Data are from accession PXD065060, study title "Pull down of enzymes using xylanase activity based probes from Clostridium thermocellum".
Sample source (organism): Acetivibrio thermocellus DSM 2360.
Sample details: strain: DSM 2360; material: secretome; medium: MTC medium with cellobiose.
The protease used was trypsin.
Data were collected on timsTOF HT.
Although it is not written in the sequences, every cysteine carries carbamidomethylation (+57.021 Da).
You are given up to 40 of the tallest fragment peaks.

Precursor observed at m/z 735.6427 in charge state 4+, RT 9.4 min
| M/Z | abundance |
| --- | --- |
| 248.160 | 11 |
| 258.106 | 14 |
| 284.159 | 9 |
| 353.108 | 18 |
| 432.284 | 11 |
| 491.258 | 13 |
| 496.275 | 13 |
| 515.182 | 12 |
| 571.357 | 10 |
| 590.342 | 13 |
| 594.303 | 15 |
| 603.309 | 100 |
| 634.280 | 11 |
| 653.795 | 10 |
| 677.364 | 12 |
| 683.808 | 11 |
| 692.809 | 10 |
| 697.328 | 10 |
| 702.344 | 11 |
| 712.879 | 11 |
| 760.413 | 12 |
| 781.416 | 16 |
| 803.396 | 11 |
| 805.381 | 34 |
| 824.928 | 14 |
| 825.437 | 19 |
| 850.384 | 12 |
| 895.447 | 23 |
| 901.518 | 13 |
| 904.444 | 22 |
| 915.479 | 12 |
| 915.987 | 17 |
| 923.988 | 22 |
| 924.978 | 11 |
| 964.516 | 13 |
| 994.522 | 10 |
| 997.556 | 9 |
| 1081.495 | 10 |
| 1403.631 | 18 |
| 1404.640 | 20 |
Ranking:
1. VVKPFTDANPHITVEPTVVDW[Trp->Kynurenin]SAALTK | 40%
Fragment annotation: 248.160 = y2; 432.284 = y4; 590.342 = y6; 895.447 = y8; 994.522 = y9; 571.357 = b5; 760.413 = b14^2+; 824.928 = b15^2+; 923.988 = b17^2+; 702.344 = y13-NH3^2+; 915.479 = b17-NH3^2+; 964.516 = b18-H2O^2+; 825.437 = b15^2+ iso1; 915.987 = b17-NH3^2+ iso1